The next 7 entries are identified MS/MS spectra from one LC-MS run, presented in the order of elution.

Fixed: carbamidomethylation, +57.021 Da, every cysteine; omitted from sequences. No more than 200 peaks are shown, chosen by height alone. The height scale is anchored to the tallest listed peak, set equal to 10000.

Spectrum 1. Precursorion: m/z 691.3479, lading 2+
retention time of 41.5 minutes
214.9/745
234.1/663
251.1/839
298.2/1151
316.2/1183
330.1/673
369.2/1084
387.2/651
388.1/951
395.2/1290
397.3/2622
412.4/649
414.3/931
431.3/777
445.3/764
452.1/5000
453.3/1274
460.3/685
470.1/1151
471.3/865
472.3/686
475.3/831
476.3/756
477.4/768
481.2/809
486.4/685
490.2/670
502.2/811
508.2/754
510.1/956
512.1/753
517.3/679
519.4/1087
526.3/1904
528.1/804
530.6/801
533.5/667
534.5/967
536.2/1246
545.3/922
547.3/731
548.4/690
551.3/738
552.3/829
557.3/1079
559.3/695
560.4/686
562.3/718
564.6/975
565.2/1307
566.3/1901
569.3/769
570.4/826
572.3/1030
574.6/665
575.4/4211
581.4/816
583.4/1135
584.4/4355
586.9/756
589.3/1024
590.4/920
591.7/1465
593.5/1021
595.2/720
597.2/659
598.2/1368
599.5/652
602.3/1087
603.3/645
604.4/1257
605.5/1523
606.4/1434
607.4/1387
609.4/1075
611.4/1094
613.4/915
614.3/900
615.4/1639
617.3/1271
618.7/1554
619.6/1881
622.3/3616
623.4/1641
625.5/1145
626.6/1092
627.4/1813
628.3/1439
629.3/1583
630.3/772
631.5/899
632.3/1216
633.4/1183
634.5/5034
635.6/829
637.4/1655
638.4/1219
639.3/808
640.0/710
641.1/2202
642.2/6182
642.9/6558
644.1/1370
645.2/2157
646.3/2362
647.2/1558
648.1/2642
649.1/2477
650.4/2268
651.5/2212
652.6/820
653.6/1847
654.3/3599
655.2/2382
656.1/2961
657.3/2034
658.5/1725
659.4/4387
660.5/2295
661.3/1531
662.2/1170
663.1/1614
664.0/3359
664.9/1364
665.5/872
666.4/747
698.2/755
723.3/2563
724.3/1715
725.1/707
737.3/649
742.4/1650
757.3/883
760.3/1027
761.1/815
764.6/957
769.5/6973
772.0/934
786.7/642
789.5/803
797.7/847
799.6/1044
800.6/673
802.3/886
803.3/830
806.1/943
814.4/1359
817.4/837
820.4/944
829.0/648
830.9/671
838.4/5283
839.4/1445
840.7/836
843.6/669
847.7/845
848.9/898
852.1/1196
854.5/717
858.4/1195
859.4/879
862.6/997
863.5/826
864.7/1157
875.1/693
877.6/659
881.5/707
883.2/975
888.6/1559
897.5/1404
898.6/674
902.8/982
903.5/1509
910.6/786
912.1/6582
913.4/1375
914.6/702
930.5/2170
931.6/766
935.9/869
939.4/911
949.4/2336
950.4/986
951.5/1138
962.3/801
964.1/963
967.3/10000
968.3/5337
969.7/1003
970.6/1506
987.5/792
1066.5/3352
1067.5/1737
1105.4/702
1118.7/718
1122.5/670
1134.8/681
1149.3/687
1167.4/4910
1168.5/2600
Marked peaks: 395.2 y3; 452.1 y4; 565.2 y5; 622.3 y6; 723.3 y7; 838.4 y8; 967.3 y9; 1066.5 y10; 1167.4 y11; 584.4 y11^2; 316.2 b3; 659.4 b6; 760.3 b7; 817.4 b8; 930.5 b9; 987.5 b10; 547.3 y5-H2O; 298.2 b3-H2O; 397.3 b4-H2O; 526.3 b5-H2O; 387.2 a4; 453.3 y4 iso1; 623.4 y6 iso1; 660.5 b6 iso1; 839.4 y8 iso1; 931.6 b9 iso1; 968.3 y9 iso1; 1067.5 y10 iso1; 1168.5 y11 iso1
Peptide call: TLTVEDTGIGM[+15.9949]TK - near certain
Chemical formula: C57H100N14O23S
Bonds covered: 9 of 12
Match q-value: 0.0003

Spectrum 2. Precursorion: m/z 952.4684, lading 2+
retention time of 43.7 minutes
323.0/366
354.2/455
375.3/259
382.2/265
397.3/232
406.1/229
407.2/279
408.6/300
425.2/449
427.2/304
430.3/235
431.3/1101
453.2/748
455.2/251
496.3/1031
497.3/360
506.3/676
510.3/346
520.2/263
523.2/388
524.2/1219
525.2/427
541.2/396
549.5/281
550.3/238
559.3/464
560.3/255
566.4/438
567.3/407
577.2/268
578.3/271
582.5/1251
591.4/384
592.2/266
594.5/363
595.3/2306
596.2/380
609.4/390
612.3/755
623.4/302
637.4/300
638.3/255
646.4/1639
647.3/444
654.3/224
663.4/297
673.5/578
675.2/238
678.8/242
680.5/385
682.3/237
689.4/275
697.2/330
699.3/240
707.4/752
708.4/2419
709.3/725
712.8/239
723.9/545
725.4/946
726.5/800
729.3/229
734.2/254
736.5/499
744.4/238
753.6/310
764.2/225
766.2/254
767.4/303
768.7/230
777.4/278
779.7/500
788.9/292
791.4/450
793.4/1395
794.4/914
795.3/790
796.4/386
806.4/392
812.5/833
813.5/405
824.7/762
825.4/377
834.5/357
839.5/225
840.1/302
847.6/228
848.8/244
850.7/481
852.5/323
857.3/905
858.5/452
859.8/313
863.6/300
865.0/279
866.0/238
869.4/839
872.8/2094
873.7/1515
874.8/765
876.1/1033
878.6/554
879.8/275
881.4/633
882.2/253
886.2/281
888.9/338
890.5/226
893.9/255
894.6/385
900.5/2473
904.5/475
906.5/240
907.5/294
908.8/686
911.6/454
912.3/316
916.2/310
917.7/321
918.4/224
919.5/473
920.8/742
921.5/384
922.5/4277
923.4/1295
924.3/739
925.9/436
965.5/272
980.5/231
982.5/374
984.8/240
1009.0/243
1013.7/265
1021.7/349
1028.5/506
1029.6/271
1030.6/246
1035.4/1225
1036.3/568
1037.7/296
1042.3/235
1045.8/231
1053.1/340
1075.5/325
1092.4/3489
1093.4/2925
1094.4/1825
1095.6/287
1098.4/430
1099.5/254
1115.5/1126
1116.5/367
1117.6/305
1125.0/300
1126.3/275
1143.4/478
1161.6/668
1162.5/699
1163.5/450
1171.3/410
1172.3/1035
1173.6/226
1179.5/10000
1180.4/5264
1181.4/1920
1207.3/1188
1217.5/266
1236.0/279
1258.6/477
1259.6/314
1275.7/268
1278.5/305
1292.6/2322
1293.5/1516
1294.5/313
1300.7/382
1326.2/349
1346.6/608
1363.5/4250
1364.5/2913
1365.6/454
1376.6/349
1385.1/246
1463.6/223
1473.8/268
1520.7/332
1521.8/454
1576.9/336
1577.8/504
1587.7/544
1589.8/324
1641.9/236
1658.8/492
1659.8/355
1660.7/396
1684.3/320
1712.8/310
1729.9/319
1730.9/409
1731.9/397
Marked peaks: 431.3 y4; 559.3 y5; 646.4 y6; 793.4 y7; 922.5 y8; 1035.4 y9; 1092.4 y10; 1179.5 y11; 1292.6 y12; 1363.5 y13; 612.3 b8; 725.4 b9; 812.5 b10; 869.4 b11; 982.5 b12; 1258.6 b14; 1473.8 b16; 1587.7 b17; 1658.8 b18; 1729.9 b19; 425.2 b6-NH3; 523.2 b7-H2O; 524.2 b7-NH3; 595.3 b8-NH3; 707.4 b9-H2O; 708.4 b9-NH3; 1712.8 b19-NH3; 525.2 b7-NH3 iso1; 596.2 b8-NH3 iso1; 647.3 y6 iso1; 709.3 b9-NH3 iso1; 813.5 b10 iso1; 923.4 y8 iso1; 1036.3 y9 iso1; 1093.4 y10 iso1; 1180.4 y11 iso1; 1259.6 b14 iso1; 1293.5 y12 iso1; 1364.5 y13 iso1; 1659.8 b18 iso1; 1730.9 b19 iso1
Peptide call: AANAGGVAISGLEM[+15.9949]SQNAAR - near certain
Chemical formula: C76H130N26O29S
Bonds covered: 13 of 19
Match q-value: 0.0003
From protein: glutamate dehydrogenase (NADP(+)) (TCDM_10134, V5AND5)

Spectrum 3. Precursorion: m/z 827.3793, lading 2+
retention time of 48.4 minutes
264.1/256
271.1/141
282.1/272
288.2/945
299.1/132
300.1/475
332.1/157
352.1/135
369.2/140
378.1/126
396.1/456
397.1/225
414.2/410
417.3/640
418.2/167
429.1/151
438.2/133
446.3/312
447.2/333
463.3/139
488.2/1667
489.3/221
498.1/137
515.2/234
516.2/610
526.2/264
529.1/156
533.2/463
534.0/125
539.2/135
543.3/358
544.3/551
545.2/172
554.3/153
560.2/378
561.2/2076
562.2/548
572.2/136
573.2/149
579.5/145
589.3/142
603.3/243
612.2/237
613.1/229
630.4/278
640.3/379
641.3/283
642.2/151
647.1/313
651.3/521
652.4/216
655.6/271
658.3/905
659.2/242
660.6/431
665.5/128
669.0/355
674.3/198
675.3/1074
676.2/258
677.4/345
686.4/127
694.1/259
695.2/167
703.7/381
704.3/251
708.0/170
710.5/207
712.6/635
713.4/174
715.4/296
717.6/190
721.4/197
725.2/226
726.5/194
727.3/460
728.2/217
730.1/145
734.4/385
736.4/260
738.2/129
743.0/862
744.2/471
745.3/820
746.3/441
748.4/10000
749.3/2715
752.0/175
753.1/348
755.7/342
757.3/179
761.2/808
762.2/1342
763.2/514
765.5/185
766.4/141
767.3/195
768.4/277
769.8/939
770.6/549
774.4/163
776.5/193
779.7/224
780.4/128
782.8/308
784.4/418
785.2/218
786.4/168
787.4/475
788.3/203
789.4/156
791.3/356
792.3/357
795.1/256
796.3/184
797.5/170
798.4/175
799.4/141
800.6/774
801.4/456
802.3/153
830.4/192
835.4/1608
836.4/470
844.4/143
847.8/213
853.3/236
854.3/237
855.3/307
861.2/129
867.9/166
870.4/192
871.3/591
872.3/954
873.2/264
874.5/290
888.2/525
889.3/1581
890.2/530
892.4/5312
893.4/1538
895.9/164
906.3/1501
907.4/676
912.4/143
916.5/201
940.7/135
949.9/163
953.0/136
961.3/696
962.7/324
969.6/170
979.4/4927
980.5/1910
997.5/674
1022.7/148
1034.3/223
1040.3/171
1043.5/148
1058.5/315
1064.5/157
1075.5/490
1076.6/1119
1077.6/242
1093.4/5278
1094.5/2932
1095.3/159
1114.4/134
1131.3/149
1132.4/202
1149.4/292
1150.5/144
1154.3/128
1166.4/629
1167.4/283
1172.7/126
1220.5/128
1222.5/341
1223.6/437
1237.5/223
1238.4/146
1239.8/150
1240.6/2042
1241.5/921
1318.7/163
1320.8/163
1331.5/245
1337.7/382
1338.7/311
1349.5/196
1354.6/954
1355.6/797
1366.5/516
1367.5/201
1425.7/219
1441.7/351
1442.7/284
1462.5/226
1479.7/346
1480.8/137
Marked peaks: 288.2 y2; 417.3 y3; 488.2 y4; 651.3 y5; 748.4 y6; 835.4 y7; 892.4 y8; 979.4 y9; 1093.4 y10; 1240.6 y11; 1354.6 y12; 1441.7 y13; 769.8 y14^2; 300.1 b3; 414.2 b4; 561.2 b5; 675.3 b6; 762.2 b7; 906.3 b9; 1166.4 b11; 1237.5 b12; 1366.5 b13; 1479.7 b14; 1075.5 y10-H2O; 1222.5 y11-H2O; 282.1 b3-H2O; 396.1 b4-H2O; 543.3 b5-H2O; 544.3 b5-NH3; 658.3 b6-NH3; 744.2 b7-H2O; 745.3 b7-NH3; 889.3 b9-NH3; 1149.4 b11-NH3; 1462.5 b14-NH3; 533.2 a5; 418.2 y3 iso1; 489.3 y4 iso1; 545.2 b5-NH3 iso1; 562.2 b5 iso1; 652.4 y5 iso1; 659.2 b6-NH3 iso1; 676.2 b6 iso1; 746.3 b7-NH3 iso1; 749.3 y6 iso1; 763.2 b7 iso1; 836.4 y7 iso1; 890.2 b9-NH3 iso1; 893.4 y8 iso1; 907.4 b9 iso1; 980.5 y9 iso1; 1094.5 y10 iso1; 1150.5 b11-NH3 iso1; 1167.4 b11 iso1; 1238.4 b12 iso1; 1241.5 y11 iso1; 1355.6 y12 iso1; 1367.5 b13 iso1; 1442.7 y13 iso1; 1480.8 b14 iso1
Peptide call: DPSNFNSGSPYAELR - near certain
Chemical formula: C71H104N20O26
Bonds covered: 14 of 14
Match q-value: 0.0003
From protein: Mitochondrial RNA binding complex 1 subunit (TCDM_03925, V5BHU4)

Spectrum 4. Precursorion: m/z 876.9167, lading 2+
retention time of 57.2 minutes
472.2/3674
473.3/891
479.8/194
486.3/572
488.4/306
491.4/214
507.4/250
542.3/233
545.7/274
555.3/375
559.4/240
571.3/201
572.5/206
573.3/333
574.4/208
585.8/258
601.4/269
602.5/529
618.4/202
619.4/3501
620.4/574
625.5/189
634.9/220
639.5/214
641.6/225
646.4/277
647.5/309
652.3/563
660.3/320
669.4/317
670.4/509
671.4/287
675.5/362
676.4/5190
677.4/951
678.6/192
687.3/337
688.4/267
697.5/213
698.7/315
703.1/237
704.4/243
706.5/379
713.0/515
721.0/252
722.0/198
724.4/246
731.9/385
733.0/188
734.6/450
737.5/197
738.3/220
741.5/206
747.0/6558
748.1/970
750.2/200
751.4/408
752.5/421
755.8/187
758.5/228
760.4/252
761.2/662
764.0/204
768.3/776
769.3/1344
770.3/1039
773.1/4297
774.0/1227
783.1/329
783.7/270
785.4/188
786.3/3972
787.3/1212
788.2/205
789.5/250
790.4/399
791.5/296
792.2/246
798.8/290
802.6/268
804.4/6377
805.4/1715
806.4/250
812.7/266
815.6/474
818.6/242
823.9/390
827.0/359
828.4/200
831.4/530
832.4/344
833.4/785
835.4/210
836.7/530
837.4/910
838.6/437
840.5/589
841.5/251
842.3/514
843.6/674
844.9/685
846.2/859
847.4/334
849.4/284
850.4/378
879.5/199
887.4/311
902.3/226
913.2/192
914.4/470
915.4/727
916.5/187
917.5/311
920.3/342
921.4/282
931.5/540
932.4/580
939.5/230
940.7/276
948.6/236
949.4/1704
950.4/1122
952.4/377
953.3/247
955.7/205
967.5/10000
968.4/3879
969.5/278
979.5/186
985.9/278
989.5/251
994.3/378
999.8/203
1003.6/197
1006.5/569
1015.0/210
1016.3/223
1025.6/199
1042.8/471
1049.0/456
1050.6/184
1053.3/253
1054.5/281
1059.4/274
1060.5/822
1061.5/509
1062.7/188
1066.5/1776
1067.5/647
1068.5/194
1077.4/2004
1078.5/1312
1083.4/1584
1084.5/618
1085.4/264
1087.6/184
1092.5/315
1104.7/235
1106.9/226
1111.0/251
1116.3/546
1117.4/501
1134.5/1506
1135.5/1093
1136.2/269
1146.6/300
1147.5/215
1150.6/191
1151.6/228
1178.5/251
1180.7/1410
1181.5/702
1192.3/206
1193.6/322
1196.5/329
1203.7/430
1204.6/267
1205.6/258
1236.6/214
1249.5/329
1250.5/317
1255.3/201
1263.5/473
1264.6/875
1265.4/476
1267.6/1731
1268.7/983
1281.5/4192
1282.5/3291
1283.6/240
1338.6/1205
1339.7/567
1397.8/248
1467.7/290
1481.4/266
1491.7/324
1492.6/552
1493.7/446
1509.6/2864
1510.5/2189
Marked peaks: 472.2 y4; 619.4 y5; 676.4 y6; 804.4 y8; 967.5 y9; 1066.5 y10; 1180.7 y11; 1267.6 y12; 1338.6 y13; 1467.7 y14; 486.3 b5; 573.3 b6; 687.3 b7; 786.3 b8; 949.4 b9; 1006.5 b10; 1077.4 b11; 1134.5 b12; 1281.5 b13; 1509.6 b15; 555.3 b6-H2O; 769.3 b8-NH3; 932.4 b9-NH3; 1059.4 b11-H2O; 1060.5 b11-NH3; 1264.6 b13-NH3; 1491.7 b15-H2O; 1492.6 b15-NH3; 473.3 y4 iso1; 620.4 y5 iso1; 677.4 y6 iso1; 805.4 y8 iso1; 968.4 y9 iso1; 1061.5 b11-NH3 iso1; 1067.5 y10 iso1; 1078.5 b11 iso1; 1135.5 b12 iso1; 1181.5 y11 iso1; 1265.4 b13-NH3 iso1; 1268.7 y12 iso1; 1282.5 b13 iso1; 1339.7 y13 iso1; 1493.7 b15-NH3 iso1; 1510.5 b15 iso1
Peptide call: DVAEASNVYGAGFPMPK - near certain
Chemical formula: C78H117N19O25S
Bonds covered: 12 of 16
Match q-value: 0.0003
From protein: 40S ribosomal protein S26 (TCDM_14426, V5BQE2)

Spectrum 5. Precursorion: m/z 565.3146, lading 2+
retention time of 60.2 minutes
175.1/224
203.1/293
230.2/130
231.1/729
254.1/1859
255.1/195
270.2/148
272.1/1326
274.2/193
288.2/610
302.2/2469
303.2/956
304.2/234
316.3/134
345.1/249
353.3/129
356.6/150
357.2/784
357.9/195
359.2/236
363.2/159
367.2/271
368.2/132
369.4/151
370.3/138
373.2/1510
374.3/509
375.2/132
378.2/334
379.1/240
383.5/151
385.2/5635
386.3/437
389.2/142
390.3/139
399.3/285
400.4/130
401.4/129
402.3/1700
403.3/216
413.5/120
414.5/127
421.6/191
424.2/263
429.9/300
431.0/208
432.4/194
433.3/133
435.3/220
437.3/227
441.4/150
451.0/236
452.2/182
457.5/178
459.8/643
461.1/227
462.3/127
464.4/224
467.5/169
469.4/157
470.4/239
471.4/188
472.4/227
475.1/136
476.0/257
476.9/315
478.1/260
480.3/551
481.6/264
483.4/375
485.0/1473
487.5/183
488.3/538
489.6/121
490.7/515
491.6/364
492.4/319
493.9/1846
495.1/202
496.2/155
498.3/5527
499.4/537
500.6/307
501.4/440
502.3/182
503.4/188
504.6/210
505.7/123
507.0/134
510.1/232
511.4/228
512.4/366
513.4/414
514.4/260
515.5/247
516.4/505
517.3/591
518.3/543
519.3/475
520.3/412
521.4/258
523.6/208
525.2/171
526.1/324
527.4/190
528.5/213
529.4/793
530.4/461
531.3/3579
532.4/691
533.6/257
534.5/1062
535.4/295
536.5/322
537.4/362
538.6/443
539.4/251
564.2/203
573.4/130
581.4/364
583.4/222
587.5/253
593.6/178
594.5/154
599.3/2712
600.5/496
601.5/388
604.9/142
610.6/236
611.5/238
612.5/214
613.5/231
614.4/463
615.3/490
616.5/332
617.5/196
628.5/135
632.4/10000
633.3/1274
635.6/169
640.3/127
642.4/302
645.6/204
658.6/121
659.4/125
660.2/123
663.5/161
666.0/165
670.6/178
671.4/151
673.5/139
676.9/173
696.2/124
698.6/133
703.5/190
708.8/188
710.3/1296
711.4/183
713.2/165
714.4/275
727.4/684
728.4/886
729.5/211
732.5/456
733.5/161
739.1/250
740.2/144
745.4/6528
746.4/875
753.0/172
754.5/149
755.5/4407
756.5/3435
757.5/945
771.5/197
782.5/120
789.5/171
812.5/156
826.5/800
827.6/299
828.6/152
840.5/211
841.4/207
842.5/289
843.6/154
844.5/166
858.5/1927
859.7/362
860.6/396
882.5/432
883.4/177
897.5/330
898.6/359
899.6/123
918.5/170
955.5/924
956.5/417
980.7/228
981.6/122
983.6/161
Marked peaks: 175.1 y1; 288.2 y2; 402.3 y3; 531.3 y4; 632.4 y5; 745.4 y6; 373.2 y6^2; 858.5 y7; 493.9 y8^2; 272.1 b2; 385.2 b3; 498.3 b4; 599.3 b5; 728.4 b6; 842.5 b7; 955.5 b8; 614.4 y5-H2O; 615.3 y5-NH3; 727.4 y6-H2O; 840.5 y7-H2O; 485.0 y8-H2O^2; 254.1 b2-H2O; 367.2 b3-H2O; 480.3 b4-H2O; 581.4 b5-H2O; 710.3 b6-H2O; 357.2 a3; 386.3 b3 iso1; 403.3 y3 iso1; 499.4 b4 iso1; 532.4 y4 iso1; 600.5 b5 iso1; 633.3 y5 iso1; 729.5 b6 iso1; 746.4 y6 iso1; 843.6 b7 iso1; 859.7 y7 iso1; 956.5 b8 iso1
Peptide call: [+42.0106]-TQIITENLR - near certain
Chemical formula: C48H84N14O17
Bonds covered: 8 of 8
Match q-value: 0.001
From protein: C3H1-type domain-containing protein (TCDM_11529, V5B944)

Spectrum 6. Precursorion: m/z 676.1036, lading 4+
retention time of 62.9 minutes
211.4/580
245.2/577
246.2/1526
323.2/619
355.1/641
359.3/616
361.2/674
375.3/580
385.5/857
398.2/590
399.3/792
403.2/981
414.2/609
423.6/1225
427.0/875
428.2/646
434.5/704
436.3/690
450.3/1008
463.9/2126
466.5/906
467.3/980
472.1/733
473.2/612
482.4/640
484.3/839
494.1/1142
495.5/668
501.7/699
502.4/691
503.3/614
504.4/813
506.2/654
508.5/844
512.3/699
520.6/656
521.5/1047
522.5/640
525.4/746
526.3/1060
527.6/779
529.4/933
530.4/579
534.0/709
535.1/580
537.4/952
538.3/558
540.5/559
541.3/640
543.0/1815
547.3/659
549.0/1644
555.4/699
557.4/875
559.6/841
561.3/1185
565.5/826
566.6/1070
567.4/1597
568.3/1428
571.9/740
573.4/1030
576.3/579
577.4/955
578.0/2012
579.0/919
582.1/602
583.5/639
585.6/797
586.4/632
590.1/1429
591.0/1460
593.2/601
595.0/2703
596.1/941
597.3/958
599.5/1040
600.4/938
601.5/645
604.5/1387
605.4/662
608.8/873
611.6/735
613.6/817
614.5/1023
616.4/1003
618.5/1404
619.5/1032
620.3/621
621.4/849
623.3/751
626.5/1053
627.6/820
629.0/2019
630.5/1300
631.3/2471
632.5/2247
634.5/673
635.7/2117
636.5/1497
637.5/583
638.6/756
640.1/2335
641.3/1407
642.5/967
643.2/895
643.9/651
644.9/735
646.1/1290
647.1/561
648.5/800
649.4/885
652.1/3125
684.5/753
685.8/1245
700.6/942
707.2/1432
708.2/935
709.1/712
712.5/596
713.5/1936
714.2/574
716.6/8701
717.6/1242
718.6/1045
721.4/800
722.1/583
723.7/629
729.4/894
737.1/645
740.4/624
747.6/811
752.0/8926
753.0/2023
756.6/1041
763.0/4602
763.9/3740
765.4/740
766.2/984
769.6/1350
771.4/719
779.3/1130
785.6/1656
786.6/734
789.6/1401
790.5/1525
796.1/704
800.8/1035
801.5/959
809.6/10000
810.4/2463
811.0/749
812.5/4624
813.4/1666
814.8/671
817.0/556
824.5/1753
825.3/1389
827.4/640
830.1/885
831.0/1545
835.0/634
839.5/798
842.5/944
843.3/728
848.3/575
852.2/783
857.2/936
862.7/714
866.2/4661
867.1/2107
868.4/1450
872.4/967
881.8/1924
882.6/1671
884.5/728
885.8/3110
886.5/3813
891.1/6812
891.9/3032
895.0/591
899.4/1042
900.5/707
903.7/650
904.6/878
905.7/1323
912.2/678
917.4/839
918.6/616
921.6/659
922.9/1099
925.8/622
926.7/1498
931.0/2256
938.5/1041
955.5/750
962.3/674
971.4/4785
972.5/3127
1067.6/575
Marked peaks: 926.7 y9; 652.1 y12^2; 716.6 y13^2; 752.0 y14^2; 809.6 y15^2; 866.2 y16^2; 399.3 b4; 729.4 b8; 842.5 b9; 971.4 b10
Peptide call: LVGEEGSGLELDAENFDPAILGTVKK - very likely
Chemical formula: C119H193N29O42
Bonds covered: 9 of 25
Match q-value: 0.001

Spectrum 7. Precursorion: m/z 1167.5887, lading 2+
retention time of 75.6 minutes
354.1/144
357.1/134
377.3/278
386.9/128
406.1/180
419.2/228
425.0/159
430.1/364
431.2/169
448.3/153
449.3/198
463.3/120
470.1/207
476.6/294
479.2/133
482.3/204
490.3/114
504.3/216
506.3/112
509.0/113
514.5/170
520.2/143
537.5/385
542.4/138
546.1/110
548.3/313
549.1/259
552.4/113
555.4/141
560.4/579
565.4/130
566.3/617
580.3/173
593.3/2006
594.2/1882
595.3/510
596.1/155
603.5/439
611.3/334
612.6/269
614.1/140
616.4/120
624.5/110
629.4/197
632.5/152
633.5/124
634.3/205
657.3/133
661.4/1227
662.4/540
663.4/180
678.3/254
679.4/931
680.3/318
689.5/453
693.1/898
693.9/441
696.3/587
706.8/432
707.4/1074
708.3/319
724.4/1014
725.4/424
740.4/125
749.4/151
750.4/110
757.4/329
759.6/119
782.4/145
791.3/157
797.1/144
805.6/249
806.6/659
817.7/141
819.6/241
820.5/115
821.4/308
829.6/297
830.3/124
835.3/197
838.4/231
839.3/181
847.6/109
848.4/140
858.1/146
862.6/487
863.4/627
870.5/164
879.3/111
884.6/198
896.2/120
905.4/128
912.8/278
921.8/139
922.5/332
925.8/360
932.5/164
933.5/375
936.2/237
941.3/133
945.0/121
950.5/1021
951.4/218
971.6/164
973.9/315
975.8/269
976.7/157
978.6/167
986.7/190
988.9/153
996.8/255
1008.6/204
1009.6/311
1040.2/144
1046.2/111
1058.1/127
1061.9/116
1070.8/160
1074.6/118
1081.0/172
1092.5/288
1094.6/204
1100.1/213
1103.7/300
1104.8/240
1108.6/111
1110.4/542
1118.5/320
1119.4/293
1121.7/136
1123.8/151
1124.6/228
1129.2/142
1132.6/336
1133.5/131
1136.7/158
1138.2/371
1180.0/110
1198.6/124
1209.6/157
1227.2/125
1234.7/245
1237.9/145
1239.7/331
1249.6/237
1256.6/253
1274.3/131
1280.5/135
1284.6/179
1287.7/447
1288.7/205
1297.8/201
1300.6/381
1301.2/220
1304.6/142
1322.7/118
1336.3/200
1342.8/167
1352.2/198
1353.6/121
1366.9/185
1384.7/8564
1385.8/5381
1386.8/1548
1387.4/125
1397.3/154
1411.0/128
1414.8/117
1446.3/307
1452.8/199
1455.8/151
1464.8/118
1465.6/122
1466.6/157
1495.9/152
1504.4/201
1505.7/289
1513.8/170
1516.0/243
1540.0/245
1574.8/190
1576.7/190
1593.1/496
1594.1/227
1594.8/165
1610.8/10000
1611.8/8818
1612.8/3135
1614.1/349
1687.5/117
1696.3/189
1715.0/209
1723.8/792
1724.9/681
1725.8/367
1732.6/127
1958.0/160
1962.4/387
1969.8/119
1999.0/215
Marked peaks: 377.3 y3; 603.5 y5; 1287.7 y11; 1384.7 y12; 693.1 y12^2; 757.4 y13^2; 1610.8 y14; 1723.8 y15; 611.3 b5; 724.4 b6; 821.4 b7; 950.5 b8; 430.1 b4-H2O; 593.3 b5-H2O; 707.4 b6-NH3; 696.3 a6; 708.3 b6-NH3 iso1; 725.4 b6 iso1; 951.4 b8 iso1; 1288.7 y11 iso1; 1385.8 y12 iso1; 1611.8 y14 iso1; 1724.9 y15 iso1
Peptide call: EGFNYLPEPPSQIMQLITEK - near certain
Chemical formula: C106H164N24O33S
Bonds covered: 7 of 19
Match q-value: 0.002
From protein: C2 domain-containing protein (TCDM_06709, V5BG00)

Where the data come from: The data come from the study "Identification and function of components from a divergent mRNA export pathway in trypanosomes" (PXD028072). Taxon: Trypanosoma cruzi Dm28c. The study looks for protein interactors of the mRNA export factors TcSub2 and TceIF4AIII in Trypanosoma cruzi, to find new parts of the trypanosome mRNA maturation and export machinery. Each bait purification is paired with a wild-type control purification. Sample conditions: strain: Dm28c; treatment: pull-down bait TcSub2. The digest was prepared with trypsin. Instrument = LTQ Orbitrap XL ETD. Fragment m/z values are accurate only to about 0.5.